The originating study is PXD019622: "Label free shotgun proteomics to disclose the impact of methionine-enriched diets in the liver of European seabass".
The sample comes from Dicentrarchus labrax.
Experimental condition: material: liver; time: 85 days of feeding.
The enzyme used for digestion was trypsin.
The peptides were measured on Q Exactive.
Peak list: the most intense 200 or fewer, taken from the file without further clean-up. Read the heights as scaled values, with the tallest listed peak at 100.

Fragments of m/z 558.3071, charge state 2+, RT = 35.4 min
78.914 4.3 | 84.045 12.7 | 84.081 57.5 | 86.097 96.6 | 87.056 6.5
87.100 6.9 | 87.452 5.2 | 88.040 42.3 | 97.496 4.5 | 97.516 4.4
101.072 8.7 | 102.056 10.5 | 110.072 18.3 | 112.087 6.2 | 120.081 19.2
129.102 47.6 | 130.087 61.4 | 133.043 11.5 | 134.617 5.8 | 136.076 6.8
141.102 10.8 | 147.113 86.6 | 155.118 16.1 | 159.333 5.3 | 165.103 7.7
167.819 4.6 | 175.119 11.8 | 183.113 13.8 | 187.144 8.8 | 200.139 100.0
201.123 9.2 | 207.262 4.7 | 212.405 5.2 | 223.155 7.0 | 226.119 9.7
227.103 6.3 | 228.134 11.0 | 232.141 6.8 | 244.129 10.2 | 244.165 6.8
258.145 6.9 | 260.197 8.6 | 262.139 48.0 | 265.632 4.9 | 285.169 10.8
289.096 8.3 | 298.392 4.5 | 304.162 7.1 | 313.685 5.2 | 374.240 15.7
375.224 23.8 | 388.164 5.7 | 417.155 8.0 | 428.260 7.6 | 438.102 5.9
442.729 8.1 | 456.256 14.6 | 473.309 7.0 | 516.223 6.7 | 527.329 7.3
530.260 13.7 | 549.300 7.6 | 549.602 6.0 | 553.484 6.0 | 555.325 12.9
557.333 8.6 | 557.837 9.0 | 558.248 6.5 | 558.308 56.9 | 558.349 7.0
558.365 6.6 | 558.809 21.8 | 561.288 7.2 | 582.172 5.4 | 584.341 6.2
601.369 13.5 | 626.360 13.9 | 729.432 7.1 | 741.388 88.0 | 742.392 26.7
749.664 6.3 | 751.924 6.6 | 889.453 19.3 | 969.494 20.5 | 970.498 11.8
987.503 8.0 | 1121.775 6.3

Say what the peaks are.
147.113: y1 +K
262.139: y2 +D
375.224: y3 +L
561.288: y5 +AD
456.256: b4
555.325: b5 +V
626.360: b6 +A
313.685: b6^2+
741.388: b7 +D
969.494: b9 +LD
129.102: y1-18
130.087: y1-17
244.129: y2-18
428.260: a4
527.329: a5
549.300: p-18^2+
558.308: p^2+
84.081: imm(K-17)
86.097: imm(L/I)
88.040: imm(D)
112.087: imm(R-17)
87.100: imm(L/I) iso1
558.809: p^2+ iso1
742.392: b7 iso1
970.498: b9 iso1

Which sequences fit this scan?
RDAIVADLDK
ID confidence: 99%
Likely co-fragmented peptide: NIC(cam)QQVNIK, 2+, precursor 558.80. Ions: b2 228.134, y2 260.197, y3 374.240, b3 388.164, y4 473.309, b4 516.223, y5 601.369, y7 889.453